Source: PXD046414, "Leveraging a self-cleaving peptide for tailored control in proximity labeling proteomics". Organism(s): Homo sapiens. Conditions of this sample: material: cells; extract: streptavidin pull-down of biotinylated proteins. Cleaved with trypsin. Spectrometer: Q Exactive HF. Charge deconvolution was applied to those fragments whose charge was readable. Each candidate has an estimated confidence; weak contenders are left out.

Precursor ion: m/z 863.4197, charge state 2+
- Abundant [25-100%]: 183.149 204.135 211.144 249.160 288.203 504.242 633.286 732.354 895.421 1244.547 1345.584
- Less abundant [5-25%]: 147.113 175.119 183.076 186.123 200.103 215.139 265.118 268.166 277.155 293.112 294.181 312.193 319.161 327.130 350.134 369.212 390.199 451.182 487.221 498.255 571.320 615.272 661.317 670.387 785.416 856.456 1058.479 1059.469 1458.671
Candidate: GLPLTGEYYVENADGK (prob. 99%)
PTMs: none
Molecular formula: C77H116N18O27
Calculated mass: 1724.8257 Da
Mass error: -0.5 ppm
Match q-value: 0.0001
Taxon: Homo sapiens
Precursor neutral mass: 1724.825 Da
Order taken from the database: G1-P3, G6-E7
What each peak is: 147.113 = y(1); 183.149 = internal LP-28; 186.123 = y(2)-18; 204.135 = y(2); 211.144 = internal LP; 215.139 = internal LT; 265.118 = internal EY-28; 268.166 = b(3); 293.112 = internal EY; 294.181 = internal PLT-18; 312.193 = internal PLT; 319.161 = y(3); 350.134 = internal GEY; 369.212 = internal PLTG; 390.199 = y(4); 451.182 = internal TGEY; 487.221 = y(5)-17; 498.255 = internal PLTGE; 504.242 = y(5); 615.272 = y(6)-18; 633.286 = y(6); 661.317 = internal PLTGEY; 732.354 = y(7); 895.421 = y(8); 1058.479 = y(9); 1244.547 = y(11); 1345.584 = y(12); 1458.671 = y(13)